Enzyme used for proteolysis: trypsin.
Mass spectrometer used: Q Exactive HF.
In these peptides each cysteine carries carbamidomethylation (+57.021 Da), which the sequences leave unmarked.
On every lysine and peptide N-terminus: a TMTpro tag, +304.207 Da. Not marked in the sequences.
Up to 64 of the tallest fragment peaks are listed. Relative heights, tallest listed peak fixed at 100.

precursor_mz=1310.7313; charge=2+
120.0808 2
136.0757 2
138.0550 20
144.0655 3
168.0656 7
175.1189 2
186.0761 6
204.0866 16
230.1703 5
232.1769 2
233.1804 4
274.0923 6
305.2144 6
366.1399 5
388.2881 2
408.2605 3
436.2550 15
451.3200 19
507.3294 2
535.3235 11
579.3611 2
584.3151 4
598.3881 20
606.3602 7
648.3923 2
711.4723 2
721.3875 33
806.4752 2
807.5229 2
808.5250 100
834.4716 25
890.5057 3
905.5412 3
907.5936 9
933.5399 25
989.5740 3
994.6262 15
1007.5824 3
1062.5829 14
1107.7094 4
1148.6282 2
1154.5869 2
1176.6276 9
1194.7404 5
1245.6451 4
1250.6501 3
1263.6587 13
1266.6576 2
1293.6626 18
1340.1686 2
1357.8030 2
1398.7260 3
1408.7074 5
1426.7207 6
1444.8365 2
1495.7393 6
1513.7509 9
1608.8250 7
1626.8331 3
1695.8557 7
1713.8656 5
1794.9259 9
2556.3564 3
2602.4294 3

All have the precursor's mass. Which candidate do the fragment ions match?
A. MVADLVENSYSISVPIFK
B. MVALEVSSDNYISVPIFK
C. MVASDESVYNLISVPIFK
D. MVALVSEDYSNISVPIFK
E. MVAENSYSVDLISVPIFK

A; MVADLVENSYSISVPIFK.

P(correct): 99%
Fragment annotation: 451.3200 is y1 | 598.3881 is y2 | 711.4723 is y3 | 808.5250 is y4 | 907.5936 is y5 | 994.6262 is y6 | 1107.7094 is y7 | 1194.7404 is y8 | 1357.8030 is y9 | 1444.8365 is y10 | 436.2550 is b1 | 535.3235 is b2 | 606.3602 is b3 | 721.3875 is b4 | 834.4716 is b5 | 933.5399 is b6 | 1062.5829 is b7 | 1176.6276 is b8 | 1263.6587 is b9 | 1426.7207 is b10 | 1513.7509 is b11 | 1626.8331 is b12 | 1713.8656 is b13 | 1245.6451 is b9-H2O | 1408.7074 is b10-H2O | 1495.7393 is b11-H2O | 1608.8250 is b12-H2O | 1695.8557 is b13-H2O | 1794.9259 is b14-H2O | 408.2605 is a1 | 507.3294 is a2 | 806.4752 is a5 | 905.5412 is a6 | 1148.6282 is a8 | 1398.7260 is a10 | 120.0808 is immonium F | 136.0757 is immonium Y | 305.2144 is intact tag